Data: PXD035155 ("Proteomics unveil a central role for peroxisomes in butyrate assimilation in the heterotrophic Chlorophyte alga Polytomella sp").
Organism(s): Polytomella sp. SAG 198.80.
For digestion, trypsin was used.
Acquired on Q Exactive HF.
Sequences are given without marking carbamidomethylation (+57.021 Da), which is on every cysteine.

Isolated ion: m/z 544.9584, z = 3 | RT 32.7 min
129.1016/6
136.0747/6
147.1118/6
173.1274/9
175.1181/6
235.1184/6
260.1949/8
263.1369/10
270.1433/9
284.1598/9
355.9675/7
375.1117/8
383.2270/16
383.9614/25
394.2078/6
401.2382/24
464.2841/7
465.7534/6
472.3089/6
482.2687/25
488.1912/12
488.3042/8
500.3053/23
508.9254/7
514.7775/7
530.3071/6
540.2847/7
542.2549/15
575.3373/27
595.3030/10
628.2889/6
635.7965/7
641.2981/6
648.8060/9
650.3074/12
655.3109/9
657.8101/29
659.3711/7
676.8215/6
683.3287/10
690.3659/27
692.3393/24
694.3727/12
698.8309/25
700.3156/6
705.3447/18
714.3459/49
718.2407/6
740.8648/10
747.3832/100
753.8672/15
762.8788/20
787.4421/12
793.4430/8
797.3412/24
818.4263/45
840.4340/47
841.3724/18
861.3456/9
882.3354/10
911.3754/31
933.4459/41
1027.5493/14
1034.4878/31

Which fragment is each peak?
- y1-H2O, 129.1016
- y1, 147.1118
- y2, 260.1949
- b3-H2O, 270.1433
- int GDSD, 375.1117
- b4-H2O, 383.2270
- b4, 401.2382
- a5, 472.3089
- y4, 488.3042
- b5, 500.3053
- y5, 575.3373
- y6, 690.3659
- y7, 747.3832
- y8, 818.4263
- y9, 933.4459
- y10, 1034.4878

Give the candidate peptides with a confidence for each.
VSTLVVTDAGDSDILK
ID confidence: 0.99